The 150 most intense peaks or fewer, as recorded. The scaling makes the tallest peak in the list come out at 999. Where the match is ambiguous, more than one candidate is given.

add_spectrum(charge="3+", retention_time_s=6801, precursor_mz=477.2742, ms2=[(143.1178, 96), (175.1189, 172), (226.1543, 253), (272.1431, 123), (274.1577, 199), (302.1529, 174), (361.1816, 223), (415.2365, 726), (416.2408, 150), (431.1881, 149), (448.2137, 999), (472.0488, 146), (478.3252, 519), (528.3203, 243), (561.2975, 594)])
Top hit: [+57.0215]-LMLLLEVISGER [75%]
What each peak is: 175.1189 y1+, 361.1816 y3+, 448.2137 y4+, 561.2975 y5+, 302.1529 b2+, 415.2365 b3+, 528.3203 b4+, 431.1881 y4-NH3+, 143.1178 a1+, 274.1577 a2+, 416.2408 b3+ isotope

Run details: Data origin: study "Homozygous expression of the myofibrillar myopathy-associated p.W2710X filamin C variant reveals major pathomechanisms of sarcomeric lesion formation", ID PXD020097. Sample origin: Mus musculus. Protein cleavage by trypsin. For these measurements the instrument was Q Exactive.